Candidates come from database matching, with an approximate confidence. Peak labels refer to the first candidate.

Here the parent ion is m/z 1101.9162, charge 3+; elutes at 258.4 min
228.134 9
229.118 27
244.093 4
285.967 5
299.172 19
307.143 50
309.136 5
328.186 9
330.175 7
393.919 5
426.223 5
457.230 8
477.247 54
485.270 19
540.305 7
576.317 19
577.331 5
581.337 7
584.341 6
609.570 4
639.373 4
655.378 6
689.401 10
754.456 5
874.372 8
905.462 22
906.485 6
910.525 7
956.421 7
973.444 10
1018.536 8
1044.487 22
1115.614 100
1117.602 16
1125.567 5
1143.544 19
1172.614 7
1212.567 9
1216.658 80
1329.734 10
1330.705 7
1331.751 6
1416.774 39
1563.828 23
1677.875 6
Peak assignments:
- 307.143: y2
- 477.247: y4
- 576.317: y5
- 689.401: y6
- 905.462: y8
- 1115.614: y10
- 1216.658: y11
- 1329.734: y12
- 1416.774: y13
- 1563.828: y14
- 229.118: b2
- 328.186: b3
- 457.230: b4
- 874.372: b8
- 973.444: b9
- 1044.487: b10
- 1143.544: b11
- 956.421: b9-NH3
- 1212.567: b12-H2O
- 228.134: internal LN
- 244.093: internal EN
- 299.172: internal LNA
- 540.305: internal PLSEL
- 639.373: internal PLSELV
Proposed sequence: LDVENSSEVAVSVLNALFSITPLSELVGLC[+57.0215]K (0.99)
Modifications: carbamidomethylation on C30 | Chemical formula: C146H243N35O49S | Error: -1.6 ppm | Explained intensity: 79% | Neutral mass: 3302.727 Da | Residues whose order the peaks leave open: L1-D2, N5-E8, S12-L17, P22-L23, S24-E25, G28-L29, C30-K31

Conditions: The specimen is from Homo sapiens. Conditions of this sample: material: cell line; strain: OVKATE. Digestion enzyme: trypsin. Fragmentation = HCD.